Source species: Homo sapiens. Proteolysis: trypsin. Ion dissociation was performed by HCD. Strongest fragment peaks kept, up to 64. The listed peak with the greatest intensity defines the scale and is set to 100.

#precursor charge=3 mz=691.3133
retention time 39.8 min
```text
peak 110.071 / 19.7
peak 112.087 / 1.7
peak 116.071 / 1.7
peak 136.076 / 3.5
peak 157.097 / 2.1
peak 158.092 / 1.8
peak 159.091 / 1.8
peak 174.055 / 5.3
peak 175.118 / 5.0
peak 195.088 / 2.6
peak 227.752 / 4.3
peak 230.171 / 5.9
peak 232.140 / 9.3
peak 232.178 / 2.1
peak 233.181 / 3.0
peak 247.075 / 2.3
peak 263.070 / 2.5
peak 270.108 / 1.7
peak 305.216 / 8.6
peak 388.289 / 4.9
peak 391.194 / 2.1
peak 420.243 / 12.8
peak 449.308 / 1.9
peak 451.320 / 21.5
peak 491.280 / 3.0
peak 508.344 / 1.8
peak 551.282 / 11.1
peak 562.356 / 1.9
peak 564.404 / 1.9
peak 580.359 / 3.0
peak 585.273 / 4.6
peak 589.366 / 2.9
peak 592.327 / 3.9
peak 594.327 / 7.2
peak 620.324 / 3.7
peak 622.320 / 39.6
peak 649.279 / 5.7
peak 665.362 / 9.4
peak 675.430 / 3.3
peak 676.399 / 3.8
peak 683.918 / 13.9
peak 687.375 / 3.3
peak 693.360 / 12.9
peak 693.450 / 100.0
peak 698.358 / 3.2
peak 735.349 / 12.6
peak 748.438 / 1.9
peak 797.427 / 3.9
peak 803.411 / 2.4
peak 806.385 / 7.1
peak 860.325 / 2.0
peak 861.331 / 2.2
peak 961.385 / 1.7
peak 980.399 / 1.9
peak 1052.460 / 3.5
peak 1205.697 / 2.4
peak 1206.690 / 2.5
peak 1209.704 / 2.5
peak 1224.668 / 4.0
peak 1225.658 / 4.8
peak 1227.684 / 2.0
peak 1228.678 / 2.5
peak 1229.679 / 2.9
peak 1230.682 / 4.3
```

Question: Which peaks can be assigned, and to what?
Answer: 175.118 (y1), 232.140 (y2), 687.375 (y7), 420.243 (b1), 491.280 (b2), 620.324 (b3), 735.349 (b4), 806.385 (b5), 1052.460 (b7), 158.092 (y1-NH3), 592.327 (a3), 112.087 (imm(R-NH3)), 305.216 (whole tag)

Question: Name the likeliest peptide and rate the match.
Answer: (tmtpro)-DAEDAMDAM(ox)DGAVLDGR, probability 90%; else (tmtpro)-DAEDAM(ox)DAMDGAVLDGR, probability 5%
Localization is not certain.